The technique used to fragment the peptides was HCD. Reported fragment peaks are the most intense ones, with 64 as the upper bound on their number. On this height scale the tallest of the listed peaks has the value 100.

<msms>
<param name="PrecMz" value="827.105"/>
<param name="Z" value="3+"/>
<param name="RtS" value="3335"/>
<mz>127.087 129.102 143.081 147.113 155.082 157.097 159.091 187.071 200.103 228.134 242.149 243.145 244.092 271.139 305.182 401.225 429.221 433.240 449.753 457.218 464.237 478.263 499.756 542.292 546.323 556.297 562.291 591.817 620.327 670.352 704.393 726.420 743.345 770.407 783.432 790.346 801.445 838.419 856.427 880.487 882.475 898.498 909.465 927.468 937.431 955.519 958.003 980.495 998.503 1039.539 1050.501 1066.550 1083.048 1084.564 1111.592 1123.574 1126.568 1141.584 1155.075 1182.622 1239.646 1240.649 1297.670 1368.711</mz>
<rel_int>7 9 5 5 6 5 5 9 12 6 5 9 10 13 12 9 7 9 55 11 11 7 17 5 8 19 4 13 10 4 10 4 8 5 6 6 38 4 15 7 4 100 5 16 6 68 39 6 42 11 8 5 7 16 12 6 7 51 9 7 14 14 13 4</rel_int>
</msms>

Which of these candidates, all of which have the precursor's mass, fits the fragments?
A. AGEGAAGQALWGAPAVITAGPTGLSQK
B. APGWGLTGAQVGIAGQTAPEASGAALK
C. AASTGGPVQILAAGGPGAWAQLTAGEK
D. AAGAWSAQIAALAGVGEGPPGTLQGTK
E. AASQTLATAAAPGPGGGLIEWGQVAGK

Candidate D: AAGAWSAQIAALAGVGEGPPGTLQGTK. Totals of matched b and y ions: 2 for A, 2 for B, 3 for C, 27 for D and 4 for E.

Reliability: 99%
Fragment matches: 127.087 (internal-GP-CO), 129.102 (y1-H2O), 143.081 (b2), 147.113 (y1), 155.082 (internal-GP), 157.097 (internal-GV), 159.091 (immonium W), 187.071 (internal-GE), 200.103 (b3), 228.134 (internal-AGV), 242.149 (internal-QI), 243.145 (a4), 244.092 (internal-GEG), 271.139 (b4), 305.182 (y3), 401.225 (y8^2+), 429.221 (a5), 433.240 (y4), 449.753 (y9^2+), 457.218 (b5), 478.263 (y10^2+), 546.323 (y5), 562.291 (y12-H2O^2+), 704.393 (y7), 743.345 (b8), 783.432 (y8-H2O), 801.445 (y8), 838.419 (b9-H2O), 856.427 (b9), 880.487 (y9-H2O), 898.498 (y9), 927.468 (b10), 955.519 (y10), 980.495 (b11-H2O), 998.503 (b11), 1066.550 (y11-H2O), 1084.564 (y11), 1111.592 (b12), 1123.574 (y12-H2O), 1141.584 (y12), 1182.622 (b13), 1239.646 (b14), 1240.649 (y13), 1297.670 (y14), 1368.711 (y15)